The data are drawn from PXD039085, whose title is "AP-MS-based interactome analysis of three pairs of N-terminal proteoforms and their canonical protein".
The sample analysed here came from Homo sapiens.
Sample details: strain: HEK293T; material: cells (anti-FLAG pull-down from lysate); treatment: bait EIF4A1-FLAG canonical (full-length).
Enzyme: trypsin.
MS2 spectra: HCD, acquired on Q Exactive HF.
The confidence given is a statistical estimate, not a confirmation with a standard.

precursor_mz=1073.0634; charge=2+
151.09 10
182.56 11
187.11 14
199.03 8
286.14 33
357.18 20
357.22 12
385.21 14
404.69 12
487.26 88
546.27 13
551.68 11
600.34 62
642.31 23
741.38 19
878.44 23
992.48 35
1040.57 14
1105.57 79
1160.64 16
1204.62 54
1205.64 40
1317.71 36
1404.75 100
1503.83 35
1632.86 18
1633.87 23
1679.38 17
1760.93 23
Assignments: {"y_4": 487.26, "y_5": 600.34, "y_7": 878.44, "y_8": 992.48, "y_9": 1105.57, "y_10": 1204.62, "y_11": 1317.71, "y_12": 1404.75, "y_13": 1503.83, "y_14": 1632.86, "y_15": 1760.93, "b_3": 286.14, "b_4": 385.21, "b_6": 642.31, "b_7": 741.38, "b_10": 1040.57, "VS internal": 187.11, "VQQ[Deamidated] internal": 357.18, "y_14 M+1": 1633.87}
Hits:
1. GIDVQQ[Deamidated]VSLVINYDLPTNR, probability 0.95
2. GIDVQ[Deamidated]QVSLVINYDLPTNR, probability 0.05
The site of the modification is ambiguous.
Mods: deamidation on Q6 | Mass error: +0.4 ppm | Bonds covered: 12 of 18 | Neutral mass: 2144.112 Da